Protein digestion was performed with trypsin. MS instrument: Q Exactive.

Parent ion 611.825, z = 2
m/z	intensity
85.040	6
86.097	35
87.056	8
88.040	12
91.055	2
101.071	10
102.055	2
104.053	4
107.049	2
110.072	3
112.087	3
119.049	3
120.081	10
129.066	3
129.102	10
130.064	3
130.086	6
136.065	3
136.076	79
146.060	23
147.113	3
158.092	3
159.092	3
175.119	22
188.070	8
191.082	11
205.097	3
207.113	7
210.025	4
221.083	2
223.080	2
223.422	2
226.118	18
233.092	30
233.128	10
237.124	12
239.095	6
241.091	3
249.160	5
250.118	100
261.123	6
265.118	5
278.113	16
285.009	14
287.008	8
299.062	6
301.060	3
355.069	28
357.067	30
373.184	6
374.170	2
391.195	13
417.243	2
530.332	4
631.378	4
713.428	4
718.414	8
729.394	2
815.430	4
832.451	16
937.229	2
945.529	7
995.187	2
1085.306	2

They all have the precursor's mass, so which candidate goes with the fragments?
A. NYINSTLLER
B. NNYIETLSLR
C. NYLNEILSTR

Candidate A, NYINSTLLER. b and y ions matched to peaks: 9 for A, 2 for B and 6 for C.

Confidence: 99%
Marked peaks:
| m/z | ion |
|---|---|
| 175.119 | y1 |
| 417.243 | y3 |
| 530.332 | y4 |
| 631.378 | y5 |
| 718.414 | y6 |
| 832.451 | y7 |
| 945.529 | y8 |
| 278.113 | b2 |
| 391.195 | b3 |
| 158.092 | y1-NH3 |
| 815.430 | y7-NH3 |
| 373.184 | b3-H2O |
| 374.170 | b3-NH3 |
| 87.056 | a1 |
| 250.118 | a2 |
| 86.097 | imm. L/I |
| 102.055 | imm. E |
| 112.087 | imm. R-NH3 |
| 136.076 | imm. Y |